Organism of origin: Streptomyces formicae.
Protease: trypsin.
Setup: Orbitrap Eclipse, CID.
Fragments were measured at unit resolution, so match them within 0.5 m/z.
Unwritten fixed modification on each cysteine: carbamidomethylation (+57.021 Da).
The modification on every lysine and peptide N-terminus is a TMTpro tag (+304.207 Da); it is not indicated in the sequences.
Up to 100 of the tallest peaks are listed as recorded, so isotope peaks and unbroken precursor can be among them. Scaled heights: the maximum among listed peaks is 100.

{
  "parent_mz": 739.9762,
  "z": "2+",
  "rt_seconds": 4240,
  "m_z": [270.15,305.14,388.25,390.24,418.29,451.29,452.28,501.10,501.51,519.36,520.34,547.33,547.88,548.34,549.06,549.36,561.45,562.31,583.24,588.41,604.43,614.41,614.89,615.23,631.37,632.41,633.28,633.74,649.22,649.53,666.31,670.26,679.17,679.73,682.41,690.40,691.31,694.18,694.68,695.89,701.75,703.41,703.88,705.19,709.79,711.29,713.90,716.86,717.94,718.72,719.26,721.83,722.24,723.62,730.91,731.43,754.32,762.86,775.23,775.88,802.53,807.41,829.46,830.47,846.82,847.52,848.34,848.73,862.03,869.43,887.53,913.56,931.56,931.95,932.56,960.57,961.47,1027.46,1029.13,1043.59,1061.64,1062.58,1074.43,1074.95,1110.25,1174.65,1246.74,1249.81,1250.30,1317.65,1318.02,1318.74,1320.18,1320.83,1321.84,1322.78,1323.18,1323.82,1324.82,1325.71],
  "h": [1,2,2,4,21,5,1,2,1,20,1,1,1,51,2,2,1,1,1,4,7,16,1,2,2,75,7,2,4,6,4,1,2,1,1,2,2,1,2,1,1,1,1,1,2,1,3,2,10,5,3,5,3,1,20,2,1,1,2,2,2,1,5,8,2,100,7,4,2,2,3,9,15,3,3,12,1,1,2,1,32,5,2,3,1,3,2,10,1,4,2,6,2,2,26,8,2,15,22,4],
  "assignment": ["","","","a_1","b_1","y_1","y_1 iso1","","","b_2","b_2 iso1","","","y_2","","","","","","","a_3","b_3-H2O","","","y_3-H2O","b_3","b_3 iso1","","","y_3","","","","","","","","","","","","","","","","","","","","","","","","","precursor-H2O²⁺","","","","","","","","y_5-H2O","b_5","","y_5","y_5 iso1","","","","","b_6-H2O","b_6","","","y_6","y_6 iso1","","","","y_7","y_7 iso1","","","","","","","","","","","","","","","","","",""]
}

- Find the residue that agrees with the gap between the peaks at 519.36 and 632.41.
  A residue mass of 113.08, that of leucine or isoleucine (L/I), matches the observed gap of 113.05.

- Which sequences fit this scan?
  LTLPTTPK
Conf.: secure, 99%